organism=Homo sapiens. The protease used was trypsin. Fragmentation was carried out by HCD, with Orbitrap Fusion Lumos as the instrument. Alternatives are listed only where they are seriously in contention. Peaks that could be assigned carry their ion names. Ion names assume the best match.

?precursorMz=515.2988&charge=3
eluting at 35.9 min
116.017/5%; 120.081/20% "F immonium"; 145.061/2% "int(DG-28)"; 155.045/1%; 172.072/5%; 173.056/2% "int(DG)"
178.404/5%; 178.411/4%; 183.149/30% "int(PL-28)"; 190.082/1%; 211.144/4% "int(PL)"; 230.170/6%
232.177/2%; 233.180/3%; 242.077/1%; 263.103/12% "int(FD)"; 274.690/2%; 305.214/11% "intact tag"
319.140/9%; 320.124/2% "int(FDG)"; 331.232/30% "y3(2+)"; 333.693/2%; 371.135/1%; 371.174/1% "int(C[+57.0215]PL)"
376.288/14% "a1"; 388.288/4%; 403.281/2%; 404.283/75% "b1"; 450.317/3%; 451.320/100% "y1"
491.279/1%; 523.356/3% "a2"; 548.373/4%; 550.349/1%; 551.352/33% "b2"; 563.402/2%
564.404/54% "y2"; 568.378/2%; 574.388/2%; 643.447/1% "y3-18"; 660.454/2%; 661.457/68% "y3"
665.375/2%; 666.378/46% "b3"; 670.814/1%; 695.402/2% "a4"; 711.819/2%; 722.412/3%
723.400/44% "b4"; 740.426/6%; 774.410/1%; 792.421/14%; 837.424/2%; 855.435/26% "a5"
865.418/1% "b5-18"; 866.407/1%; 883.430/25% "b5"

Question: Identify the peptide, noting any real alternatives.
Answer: {"[+304.2071]-VFDGC[+57.0215]PLK[+304.2071]": "99%"}

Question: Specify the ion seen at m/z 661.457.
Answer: Peak at m/z 661.457, assigned y3: the last 3 residues (PLK), charge 1+.

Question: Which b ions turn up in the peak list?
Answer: b1, b2, b3, b4 and b5.

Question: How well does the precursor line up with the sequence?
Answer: Since the calculated m/z is 515.2981, the error works out to +1.3 ppm.